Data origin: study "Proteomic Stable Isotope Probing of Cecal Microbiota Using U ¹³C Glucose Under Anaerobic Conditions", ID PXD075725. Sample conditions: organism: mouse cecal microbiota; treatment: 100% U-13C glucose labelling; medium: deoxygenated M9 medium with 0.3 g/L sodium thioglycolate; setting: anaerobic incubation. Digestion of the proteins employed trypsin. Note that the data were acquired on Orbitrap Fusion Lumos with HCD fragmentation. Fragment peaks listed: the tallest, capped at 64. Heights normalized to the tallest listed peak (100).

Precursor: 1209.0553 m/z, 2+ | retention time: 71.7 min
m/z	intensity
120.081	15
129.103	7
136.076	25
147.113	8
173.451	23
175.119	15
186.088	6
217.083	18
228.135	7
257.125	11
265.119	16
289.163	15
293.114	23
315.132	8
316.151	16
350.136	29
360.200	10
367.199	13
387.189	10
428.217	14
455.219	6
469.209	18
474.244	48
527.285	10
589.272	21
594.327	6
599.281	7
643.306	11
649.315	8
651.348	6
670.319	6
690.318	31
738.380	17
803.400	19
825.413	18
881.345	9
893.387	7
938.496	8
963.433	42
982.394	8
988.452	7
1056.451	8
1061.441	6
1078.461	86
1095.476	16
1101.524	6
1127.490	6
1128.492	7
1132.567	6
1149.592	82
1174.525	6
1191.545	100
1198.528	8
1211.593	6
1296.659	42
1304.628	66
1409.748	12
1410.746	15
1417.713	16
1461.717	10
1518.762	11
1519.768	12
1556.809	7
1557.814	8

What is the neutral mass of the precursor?
2416.096 Da, from (m/z − 1.00728) × 2.

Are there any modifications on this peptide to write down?
Yes, the following: carbamidomethylation on C16.

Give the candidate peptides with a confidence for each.
#1 YEGFGSGGGSTIIIDC(+57.02)LTDNANR (confidence 0.99)

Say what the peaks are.
1191.545 y10
1078.461 y9
1304.628 y11
474.244 y4
963.433 y8
690.318 y6
350.136 b3
136.076 imm(Y)
293.114 b2
589.272 y5
803.400 y7
265.119 a2
1095.476 b12-H2O
1417.713 y12
175.119 y1
120.081 imm(F)
289.163 y2
1519.768 y13 isotope
1518.762 y13
360.200 y3
881.345 b10-H2O
982.394 b11-H2O
1061.441 y9-NH3
186.088 int NA
1174.525 y10-NH3
Probably mixed in: SEVAGQANTFIFPNLSSGNIGYK, 2+, precursor 1207.60. Ions: y1 147.113, b2 217.083, b3 316.151, y3 367.199, b4 387.189, y5 594.327, b7 643.306, y6 651.348, y7 738.380, y8 825.413, y9 938.496, y11 1149.592, y12 1296.659, y13 1409.748, y14 1556.809